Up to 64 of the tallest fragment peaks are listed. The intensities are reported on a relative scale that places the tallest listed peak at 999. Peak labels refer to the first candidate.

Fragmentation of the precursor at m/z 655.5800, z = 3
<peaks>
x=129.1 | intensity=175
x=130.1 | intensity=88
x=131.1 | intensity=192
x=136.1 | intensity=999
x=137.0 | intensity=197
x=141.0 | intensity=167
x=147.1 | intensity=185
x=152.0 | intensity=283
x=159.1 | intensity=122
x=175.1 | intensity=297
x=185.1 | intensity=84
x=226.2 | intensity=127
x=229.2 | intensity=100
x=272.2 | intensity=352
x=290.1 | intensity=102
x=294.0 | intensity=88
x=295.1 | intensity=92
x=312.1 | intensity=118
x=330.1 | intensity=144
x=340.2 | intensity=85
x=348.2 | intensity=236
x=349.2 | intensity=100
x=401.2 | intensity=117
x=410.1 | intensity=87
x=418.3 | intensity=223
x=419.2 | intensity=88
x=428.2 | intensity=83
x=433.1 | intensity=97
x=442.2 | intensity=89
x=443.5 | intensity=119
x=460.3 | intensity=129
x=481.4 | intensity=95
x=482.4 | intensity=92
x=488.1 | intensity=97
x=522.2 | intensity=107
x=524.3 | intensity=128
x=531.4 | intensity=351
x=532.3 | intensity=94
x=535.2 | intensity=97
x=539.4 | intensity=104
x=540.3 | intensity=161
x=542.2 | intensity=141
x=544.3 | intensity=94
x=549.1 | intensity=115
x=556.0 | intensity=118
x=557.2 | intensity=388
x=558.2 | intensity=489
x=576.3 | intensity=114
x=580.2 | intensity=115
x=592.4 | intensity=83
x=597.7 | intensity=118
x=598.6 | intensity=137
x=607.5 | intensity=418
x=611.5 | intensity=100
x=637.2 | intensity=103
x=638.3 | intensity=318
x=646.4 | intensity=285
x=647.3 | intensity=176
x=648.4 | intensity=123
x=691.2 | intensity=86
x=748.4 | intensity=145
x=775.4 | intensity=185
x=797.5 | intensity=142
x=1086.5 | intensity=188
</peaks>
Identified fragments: y1 +R (175.1), y2 +D (290.1), y3 +Q (418.3), y4 +L (531.4), y5 +D (646.4), y6 +E (775.4), b2 +GT (159.1), y2-H2O (272.2), y3-NH3 (401.2), y9-H3PO4 (1086.5), b11-H3PO4^2+ (611.5), a2 (131.1), y13-H3PO4^2+ or b8-H3PO4 (797.5), y3 isotope (419.2), y4 isotope (532.3)
Possible peptides:
1. GTDDS[+79.9663]PKNS[+79.9663]QEDLQDR (prob. 0.90)
2. GT[+79.9663]DDSPKNS[+79.9663]QEDLQDR (prob. 0.05)
The doubt is over which residue is modified.
PTMs: phosphorylation on S5 and phosphorylation on S9
Mass error: -0.8 ppm
Share of listed intensity explained: 26%
Cleavages seen: 7 of 15
Observed mass: 1963.718 Da

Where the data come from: The sample under study is from Mus musculus. Recorded on Orbitrap Fusion Lumos. Fragment m/z values are accurate only to about 0.5.